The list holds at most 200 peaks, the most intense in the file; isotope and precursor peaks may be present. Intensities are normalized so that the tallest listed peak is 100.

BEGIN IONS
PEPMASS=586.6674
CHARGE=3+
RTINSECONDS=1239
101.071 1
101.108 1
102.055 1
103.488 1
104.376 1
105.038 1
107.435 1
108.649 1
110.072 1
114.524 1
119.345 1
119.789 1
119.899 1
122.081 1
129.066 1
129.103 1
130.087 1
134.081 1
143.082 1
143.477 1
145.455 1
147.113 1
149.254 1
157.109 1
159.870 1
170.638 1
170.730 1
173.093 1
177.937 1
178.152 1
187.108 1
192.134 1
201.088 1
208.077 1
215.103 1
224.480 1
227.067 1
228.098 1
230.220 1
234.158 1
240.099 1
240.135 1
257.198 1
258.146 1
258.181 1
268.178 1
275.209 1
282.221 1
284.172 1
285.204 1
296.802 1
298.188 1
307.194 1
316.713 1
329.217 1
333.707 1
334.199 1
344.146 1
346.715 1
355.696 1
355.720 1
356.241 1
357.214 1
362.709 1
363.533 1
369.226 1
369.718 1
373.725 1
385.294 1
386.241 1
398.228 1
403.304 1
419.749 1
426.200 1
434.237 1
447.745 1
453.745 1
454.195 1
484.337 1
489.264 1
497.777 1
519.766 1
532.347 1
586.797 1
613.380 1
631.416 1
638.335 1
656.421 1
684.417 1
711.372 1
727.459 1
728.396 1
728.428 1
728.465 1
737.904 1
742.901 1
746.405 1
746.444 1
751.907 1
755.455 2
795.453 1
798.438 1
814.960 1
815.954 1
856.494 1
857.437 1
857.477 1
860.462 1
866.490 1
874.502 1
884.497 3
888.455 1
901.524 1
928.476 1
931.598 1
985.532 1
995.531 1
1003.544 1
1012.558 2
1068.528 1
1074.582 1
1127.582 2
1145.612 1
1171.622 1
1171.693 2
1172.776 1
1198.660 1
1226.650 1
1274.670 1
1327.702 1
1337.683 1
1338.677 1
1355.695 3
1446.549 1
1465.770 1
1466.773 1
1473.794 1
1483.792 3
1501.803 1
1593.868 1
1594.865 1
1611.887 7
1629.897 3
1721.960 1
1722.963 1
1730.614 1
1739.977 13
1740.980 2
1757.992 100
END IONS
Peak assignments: y1 = 147.11, y2 = 275.21, y3 = 403.30, y4 = 532.35, y5 = 631.42, y6 = 746.44, y6++ = 373.73, y7 = 874.50, y8 = 1003.54, y9 = 1074.58, y10 = 1145.61, y11 = 1274.67, y13 = 1473.79, y14 = 1629.90, b2 = 285.20, b3 = 356.24, b4 = 484.34, b5 = 613.38, b5++ = 307.19, b6 = 684.42, b7 = 755.46, b8 = 884.50, b9 = 1012.56, b10 = 1127.58, b11 = 1226.65, b12 = 1355.70, b13 = 1483.79, b14 = 1611.89, y1-H2O = 129.10, y1-NH3 = 130.09, y2-H2O = 257.20, y2-NH3 = 258.18, y3-H2O = 385.29, y6-H2O = 728.43, y7-H2O = 856.49, y7-NH3 = 857.48, y8-H2O = 985.53, y13-H2O++ = 728.40, b2-NH3 = 268.18, b4-NH3++ = 234.16, b5-H2O++ = 298.19, b6-H2O++ = 333.71, b6-NH3++ = 334.20, b7-H2O++ = 369.23, b7-NH3++ = 369.72, b8-H2O = 866.49, b8-NH3++ = 434.24, b9-NH3 = 995.53, b9-H2O++ = 497.78, b12-H2O = 1337.68, b13-H2O = 1465.77, b14-H2O = 1593.87, a1 = 101.11, a6 = 656.42, a7 = 727.46, a11 = 1198.66, a12 = 1327.70, prec = 1757.99, internal DVE = 344.15, internal VEK = 357.21, internal EKK = 386.24, imm Q = 101.07, imm E = 102.06, a7 M+1 = 728.47, b12-H2O M+1 = 1338.68, b13-H2O M+1 = 1466.77, b14-H2O M+1 = 1594.87
Top candidate: KRAKEAAEQDVEKKK
Confidence: confident, 99%
Mods: none | Monoisotopic mass: 1756.9795 Da | Error: +0.5 ppm | Explained intensity: 84% | Backbone bonds with an ion: 14 of 14 | Source protein: Large ribosomal subunit protein eL13 (RPL13, P26373) | Location: 197-211 | Protein's organism: Homo sapiens | Residues whose order the peaks leave open: none

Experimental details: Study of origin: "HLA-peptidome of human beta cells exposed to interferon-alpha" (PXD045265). Species sampled: Homo sapiens. Sample details: strain: ECN90 beta-cell line; material: pancreatic beta cells; treatment: interferon-alpha; fraction: odd HPLC fractions pool. Keep in mind that nobody digested this sample with a protease before measuring it. The instrument in this experiment was Q Exactive HF.